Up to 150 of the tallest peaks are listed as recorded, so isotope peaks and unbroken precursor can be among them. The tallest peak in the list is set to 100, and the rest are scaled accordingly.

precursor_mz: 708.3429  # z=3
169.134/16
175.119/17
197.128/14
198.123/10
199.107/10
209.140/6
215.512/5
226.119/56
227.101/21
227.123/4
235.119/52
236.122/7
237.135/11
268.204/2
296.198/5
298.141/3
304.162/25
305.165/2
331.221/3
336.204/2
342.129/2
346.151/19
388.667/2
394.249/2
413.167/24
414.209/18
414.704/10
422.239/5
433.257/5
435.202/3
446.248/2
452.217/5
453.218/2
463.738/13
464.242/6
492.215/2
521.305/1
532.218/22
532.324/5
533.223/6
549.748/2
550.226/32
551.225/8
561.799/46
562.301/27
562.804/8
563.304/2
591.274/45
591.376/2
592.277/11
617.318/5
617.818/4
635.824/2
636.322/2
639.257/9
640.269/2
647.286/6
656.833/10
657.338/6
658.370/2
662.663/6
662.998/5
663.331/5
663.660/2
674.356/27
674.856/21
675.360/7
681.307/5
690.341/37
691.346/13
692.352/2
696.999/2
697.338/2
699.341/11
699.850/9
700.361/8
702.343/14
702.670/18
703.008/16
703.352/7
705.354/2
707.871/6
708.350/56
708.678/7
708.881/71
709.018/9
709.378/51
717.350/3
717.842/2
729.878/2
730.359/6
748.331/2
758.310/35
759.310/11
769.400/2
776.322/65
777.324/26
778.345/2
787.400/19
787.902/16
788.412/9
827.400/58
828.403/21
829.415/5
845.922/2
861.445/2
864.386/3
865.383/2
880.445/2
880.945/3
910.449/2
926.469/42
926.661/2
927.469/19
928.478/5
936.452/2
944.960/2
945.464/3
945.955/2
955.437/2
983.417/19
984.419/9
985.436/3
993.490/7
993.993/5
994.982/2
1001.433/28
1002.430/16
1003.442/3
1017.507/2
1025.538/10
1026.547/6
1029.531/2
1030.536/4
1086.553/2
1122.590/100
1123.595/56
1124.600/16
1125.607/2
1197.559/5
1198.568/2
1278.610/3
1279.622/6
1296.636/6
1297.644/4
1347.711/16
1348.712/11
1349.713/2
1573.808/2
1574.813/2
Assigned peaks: 169.134 = internal PV-CO, 175.119 = y1, 197.128 = internal PV, 198.123 = internal PQ-CO, 199.107 = internal PE-CO, 209.140 = internal VH-CO, 226.119 = internal PQ, 227.101 = internal PE, 227.123 = internal PQ iso1, 235.119 = b2, 236.122 = b2 iso1, 237.135 = internal VH, 296.198 = internal PVV, 298.141 = internal PEA, 304.162 = y2, 305.165 = y2 iso1, 336.204 = internal VVH, 342.129 = internal DPE, 346.151 = b3-H2O, 388.667 = b7++, 413.167 = internal PEAD, 414.209 = y7++, 422.239 = internal PQPV, 433.257 = internal PVVH, 435.202 = b4, 452.217 = internal PEPQ, 453.218 = internal PEPQ iso1, 463.738 = y8++, 464.242 = y8++ iso1, 492.215 = b9-H2O++, 532.218 = b5-H2O, 532.324 = internal PVVHV, 533.223 = b5-H2O iso1, 549.748 = b10++, 550.226 = b5, 551.225 = b5 iso1, 561.799 = y10++, 562.301 = y10++ iso1, 562.804 = y10++ iso2, 563.304 = y10++ iso3, 591.274 = y5, 592.277 = y5 iso1, 617.318 = y11-NH3++, 617.818 = y11-NH3++ iso1, 647.286 = b6, 658.370 = internal PQPVVH, 662.663 = y18+++, 662.998 = y18+++ iso1, 663.331 = y18+++ iso2, 663.660 = y18+++ iso3, 674.356 = y12++, 674.856 = y12++ iso1, 675.360 = y12++ iso2, 690.341 = y6, 691.346 = y6 iso1, 692.352 = y6 iso2, 702.343 = parent-H2O+++, 708.350 = parent+++, 708.678 = parent+++ iso1, 709.018 = parent+++ iso2, 717.350 = b13++, 729.878 = y13-H2O++, 730.359 = y13-NH3++, 748.331 = a7, 758.310 = b7-H2O, 759.310 = b7-H2O iso1, 776.322 = b7, 777.324 = b7 iso1, 787.400 = y14++, 787.902 = y14++ iso1, 827.400 = y7, 828.403 = y7 iso1, 845.922 = b16++, 880.445 = y16++, 880.945 = y16++ iso1, 910.449 = b17++, 926.469 = y8, 927.469 = y8 iso1, 928.478 = y8 iso2, 936.452 = y17-NH3++, 944.960 = y17++, 945.464 = y17++ iso1, 983.417 = b9-H2O, 984.419 = b9-H2O iso1, 993.490 = y18++, 993.993 = y18++ iso1, 1001.433 = b9, 1002.430 = b9 iso1, 1003.442 = b9 iso2, 1025.538 = y9, 1026.547 = y9 iso1, 1122.590 = y10, 1123.595 = y10 iso1, 1124.600 = y10 iso2, 1125.607 = y10 iso3, 1197.559 = b11, 1198.568 = b11 iso1, 1278.610 = b12-H2O, 1296.636 = b12, 1297.644 = b12 iso1, 1347.711 = y12, 1348.712 = y12 iso1, 1349.713 = y12 iso2, 1573.808 = y14, 1574.813 = y14 iso1
Match: HPEADPEPQPVVHVGTEER (prob. 0.99)
Modified residues: none | Monoisotopic mass: 2122.0079 Da | Share of listed intensity explained: 82% | Bonds covered: 16 of 18 | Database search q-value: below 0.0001 | Source protein: Uncharacterized protein (FRAAL0067, Q0RUJ0) | Protein positions: 103-121 | Taxon: Frankia alni | Precursor neutral mass: 2122.007 Da | Order not fixed by the main ion series: P8-Q9, G15-T16

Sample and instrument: Material from Frankia alni ACN14a was analysed. Protease for the digest: trypsin. Tandem mass spectra were obtained on Q Exactive.